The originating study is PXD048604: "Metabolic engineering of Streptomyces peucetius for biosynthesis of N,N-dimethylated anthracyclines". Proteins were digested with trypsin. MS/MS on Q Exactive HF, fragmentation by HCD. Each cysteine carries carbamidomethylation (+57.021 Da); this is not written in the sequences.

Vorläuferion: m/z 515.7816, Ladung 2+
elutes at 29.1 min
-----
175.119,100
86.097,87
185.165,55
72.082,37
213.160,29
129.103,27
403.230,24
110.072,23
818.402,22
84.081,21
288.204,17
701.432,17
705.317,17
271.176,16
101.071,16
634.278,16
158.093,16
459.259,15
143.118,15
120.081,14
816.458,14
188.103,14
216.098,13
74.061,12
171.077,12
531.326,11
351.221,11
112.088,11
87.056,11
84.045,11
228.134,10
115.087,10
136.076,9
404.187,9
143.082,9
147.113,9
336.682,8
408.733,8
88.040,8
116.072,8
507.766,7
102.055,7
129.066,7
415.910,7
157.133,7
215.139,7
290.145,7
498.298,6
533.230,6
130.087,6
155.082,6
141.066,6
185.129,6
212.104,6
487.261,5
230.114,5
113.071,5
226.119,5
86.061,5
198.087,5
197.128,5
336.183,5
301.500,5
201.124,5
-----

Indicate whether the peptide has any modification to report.
Nope.

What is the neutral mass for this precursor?
Using (m/z − 1.00728) × 2, the mass is 1029.549 Da.

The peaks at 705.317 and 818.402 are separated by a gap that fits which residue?
Gap 113.085: leucine or isoleucine (L/I), residue mass 113.084.

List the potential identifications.
  LVLATEGGDR (confident)

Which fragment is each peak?
imm(V) = 72.082, imm(T) = 74.061, imm(E-H2O) = 84.045, imm(L/I) = 86.097, imm(D) = 88.040, imm(E) = 102.055, imm(R-NH3) = 112.088, internal-LA-CO = 157.133, y1-NH3 = 158.093, y1 = 175.119, internal-LA = 185.129, a2 = 185.165, b2 = 213.160, y2 = 290.145, y4 = 404.187, y5 = 533.230, y6 = 634.278, y7 = 705.317, y8 = 818.402

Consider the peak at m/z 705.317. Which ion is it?
The annotation at m/z 705.317 is y7, which stands for the last 7 residues (ATEGGDR), charge 1+.

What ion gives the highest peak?
Ion: y1. m/z: 175.119. Corresponds to the last residue (R), charge 1+.

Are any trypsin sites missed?
Zero.

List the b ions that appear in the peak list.
b2.